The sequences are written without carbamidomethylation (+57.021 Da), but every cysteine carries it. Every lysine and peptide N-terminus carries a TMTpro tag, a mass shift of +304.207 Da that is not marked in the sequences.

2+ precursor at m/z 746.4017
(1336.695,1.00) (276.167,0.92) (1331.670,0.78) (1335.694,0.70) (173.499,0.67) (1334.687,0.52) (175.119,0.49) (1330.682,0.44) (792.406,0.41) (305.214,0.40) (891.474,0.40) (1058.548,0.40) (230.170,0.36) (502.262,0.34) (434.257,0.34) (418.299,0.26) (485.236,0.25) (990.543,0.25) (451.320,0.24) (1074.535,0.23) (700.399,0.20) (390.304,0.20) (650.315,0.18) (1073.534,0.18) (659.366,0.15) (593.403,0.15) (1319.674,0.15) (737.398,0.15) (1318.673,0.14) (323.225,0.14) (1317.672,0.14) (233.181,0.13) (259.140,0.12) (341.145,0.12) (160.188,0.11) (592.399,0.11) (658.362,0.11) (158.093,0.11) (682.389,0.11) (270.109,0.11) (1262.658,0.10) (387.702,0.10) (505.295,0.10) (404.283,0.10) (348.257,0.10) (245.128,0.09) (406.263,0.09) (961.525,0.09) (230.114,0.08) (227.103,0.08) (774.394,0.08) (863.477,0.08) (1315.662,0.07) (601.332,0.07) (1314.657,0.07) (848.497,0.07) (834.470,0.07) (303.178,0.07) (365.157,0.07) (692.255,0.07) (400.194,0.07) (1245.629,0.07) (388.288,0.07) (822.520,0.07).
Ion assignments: 175.119 -> y1; 276.167 -> y2; 502.262 -> y4; 601.332 -> y5; 700.399 -> y6; 1058.548 -> y10; 434.257 -> b1; 505.295 -> b2; 792.406 -> b5; 891.474 -> b6; 990.543 -> b7; 158.093 -> y1-NH3; 259.140 -> y2-NH3; 485.236 -> y4-NH3; 682.389 -> y6-H2O; 774.394 -> b5-H2O; 406.263 -> a1; 863.477 -> a6; 737.398 -> p-H2O^2; 230.114 -> AGT internal; 305.214 -> cleaved tag
ID: EAGTEVVPETR, probability 0.99
Mods: only the fixed ones
Backbone bonds with an ion: 7 of 10
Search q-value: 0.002
Protein match: KN motif and ankyrin repeat domains 3 (Kank3, F7FCJ4)
Residues: 308-318
Order not fixed by the main ion series: G3-E5, P8-E9

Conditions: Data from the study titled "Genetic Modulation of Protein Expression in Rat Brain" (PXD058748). This one is from Rattus norvegicus. Experimental condition: material: whole brain. Protein cleavage by trypsin. Spectra were recorded on Orbitrap Fusion using HCD fragmentation.